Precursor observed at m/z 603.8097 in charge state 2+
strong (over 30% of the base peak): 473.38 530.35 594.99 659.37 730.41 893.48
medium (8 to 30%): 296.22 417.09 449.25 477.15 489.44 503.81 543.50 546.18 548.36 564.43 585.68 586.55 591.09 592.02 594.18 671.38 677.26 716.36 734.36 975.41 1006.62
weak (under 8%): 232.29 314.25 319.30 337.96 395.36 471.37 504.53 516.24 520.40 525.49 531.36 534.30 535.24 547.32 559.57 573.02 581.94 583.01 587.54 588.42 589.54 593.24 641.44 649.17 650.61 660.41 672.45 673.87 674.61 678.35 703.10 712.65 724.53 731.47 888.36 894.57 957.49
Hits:
1) LSLYAEGPGSGR (99%)
Modifications: none; Calculated mass: 1205.6041 Da; Bonds covered: 8 of 11; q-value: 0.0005
Fragment ions: 232.29: y2 | 296.22: b3-H2O | 314.25: b3 | 319.30: y3 | 449.25: a4 | 473.38: y5 | 503.81: y10²⁺ | 520.40: a5 | 530.35: y6 | 548.36: b5 | 594.99: parent-H2O²⁺ | 641.44: y7-H2O | 659.37: y7 | 660.41: y7+i | 716.36: b7-H2O | 730.41: y8 | 731.47: y8+i | 734.36: b7 | 888.36: b9 | 893.48: y9 | 894.57: y9+i | 957.49: b10-H2O | 975.41: b10 | 1006.62: y10

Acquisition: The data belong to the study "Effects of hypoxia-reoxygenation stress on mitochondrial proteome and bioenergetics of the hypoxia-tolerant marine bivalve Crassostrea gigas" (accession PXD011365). Sample from Magallana gigas. The sample: material: gill mitochondria. Proteins were proteolysed with trypsin. The technique used to fragment the peptides was CID. Fragment m/z values are accurate only to about 0.5.